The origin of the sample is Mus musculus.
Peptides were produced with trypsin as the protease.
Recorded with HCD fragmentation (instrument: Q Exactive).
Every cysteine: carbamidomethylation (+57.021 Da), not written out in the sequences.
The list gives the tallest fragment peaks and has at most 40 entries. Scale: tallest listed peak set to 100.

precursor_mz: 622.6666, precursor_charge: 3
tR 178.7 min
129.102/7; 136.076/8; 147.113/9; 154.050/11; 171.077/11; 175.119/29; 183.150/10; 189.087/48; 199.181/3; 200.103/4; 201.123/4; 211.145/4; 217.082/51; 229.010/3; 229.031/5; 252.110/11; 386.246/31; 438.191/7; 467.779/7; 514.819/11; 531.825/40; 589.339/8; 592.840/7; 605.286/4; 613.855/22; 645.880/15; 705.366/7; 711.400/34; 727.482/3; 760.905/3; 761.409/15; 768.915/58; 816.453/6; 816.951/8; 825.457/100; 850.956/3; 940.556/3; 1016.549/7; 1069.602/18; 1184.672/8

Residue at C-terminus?
K = lysine.

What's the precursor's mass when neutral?
Subtract 1.00728 from the m/z and multiply the result by 3: 1864.978 Da.

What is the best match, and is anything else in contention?
SELDMLDIREIFRTK
Reliability: 0.99

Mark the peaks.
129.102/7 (y1-H2O); 136.076/8 (none); 147.113/9 (y1); 154.050/11 (none); 171.077/11 (none); 175.119/29 (none); 183.150/10 (none); 189.087/48 (a2); 199.181/3 (none); 200.103/4 (none); 201.123/4 (none); 211.145/4 (none); 217.082/51 (b2); 229.010/3 (none); 229.031/5 (none); 252.110/11 (none); 386.246/31 (none); 438.191/7 (none); 467.779/7 (none); 514.819/11 (none); 531.825/40 (y8++); 589.339/8 (y9++); 592.840/7 (none); 605.286/4 (none); 613.855/22 (none); 645.880/15 (y10++); 705.366/7 (none); 711.400/34 (y11++); 727.482/3 (none); 760.905/3 (none); 761.409/15 (none); 768.915/58 (y12++); 816.453/6 (y13-H2O++); 816.951/8 (y13-NH3++); 825.457/100 (y13++); 850.956/3 (none); 940.556/3 (none); 1016.549/7 (none); 1069.602/18 (none); 1184.672/8 (none)

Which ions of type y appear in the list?
y1, y8, y9, y10, y11, y12 and y13.

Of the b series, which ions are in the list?
b2.

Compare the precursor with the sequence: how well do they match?
Error +3.4 ppm vs. calculated m/z 622.6645.